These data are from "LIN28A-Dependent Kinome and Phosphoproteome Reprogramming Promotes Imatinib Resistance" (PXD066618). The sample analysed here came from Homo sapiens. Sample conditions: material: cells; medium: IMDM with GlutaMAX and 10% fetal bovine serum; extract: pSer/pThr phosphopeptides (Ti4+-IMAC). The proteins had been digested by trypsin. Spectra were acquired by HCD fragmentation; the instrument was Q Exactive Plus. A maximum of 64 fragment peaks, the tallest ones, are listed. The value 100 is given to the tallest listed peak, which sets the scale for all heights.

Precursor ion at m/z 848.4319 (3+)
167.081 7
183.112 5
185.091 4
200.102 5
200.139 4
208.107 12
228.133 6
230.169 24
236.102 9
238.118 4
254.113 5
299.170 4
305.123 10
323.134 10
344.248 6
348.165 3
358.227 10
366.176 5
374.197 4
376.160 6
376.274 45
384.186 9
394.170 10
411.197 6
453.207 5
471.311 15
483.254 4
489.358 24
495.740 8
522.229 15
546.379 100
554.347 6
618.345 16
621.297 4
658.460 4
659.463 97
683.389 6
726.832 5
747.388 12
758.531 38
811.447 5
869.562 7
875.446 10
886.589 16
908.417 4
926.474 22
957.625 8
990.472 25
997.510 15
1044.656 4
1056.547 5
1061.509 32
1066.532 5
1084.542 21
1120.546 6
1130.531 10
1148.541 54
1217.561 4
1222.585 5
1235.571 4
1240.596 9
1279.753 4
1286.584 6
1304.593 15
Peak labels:
y1: 376.274
y2: 489.358
y3: 546.379
y4: 659.463
y5: 758.531
y6: 886.589
y7: 957.625
y8: 1044.656
b1: 358.227
b2: 471.311
b3: 618.345
b4: 747.388
b5: 875.446
b6: 990.472
b7: 1061.509
b8: 1148.541
b9: 1235.571
y6-NH3: 869.562
b3-CH4SO: 554.347
b4-CH4SO: 683.389
b5-CH4SO: 811.447
b6-CH4SO: 926.474
b7-CH4SO: 997.510
b8-CH4SO: 1084.542
b8-H2O: 1130.531
b9-H2O: 1217.561
b10-H3PO4: 1304.593
a8: 1120.546
internal-PS-H2O: 167.081
internal-PS: 185.091
internal-AQ: 200.102
internal-QV-CO: 200.139
internal-QV: 228.133
internal-AQV: 299.170
internal-PSAQ: 384.186
internal-PSAQV: 483.254
intact tag: 230.169
Candidate: (tmt)-QLM(ox)EQDASSS(ph)PSAQVIGLK(tmt) (prob. 95%)
Modified residues: a TMT 6/10/11-plex tag on the N-terminus, oxidation on M3, phosphorylation on S10 and a TMT 6/10/11-plex tag on K19
Molecular formula: C99[13C]8H182N25[15N]2O39PS
Matched intensity: 80%
Bond coverage: 17 of 18
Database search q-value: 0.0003
Source protein: Oxysterol-binding protein-related protein 3 (OSBPL3, Q9H4L5)
Observed mass: 2542.274 Da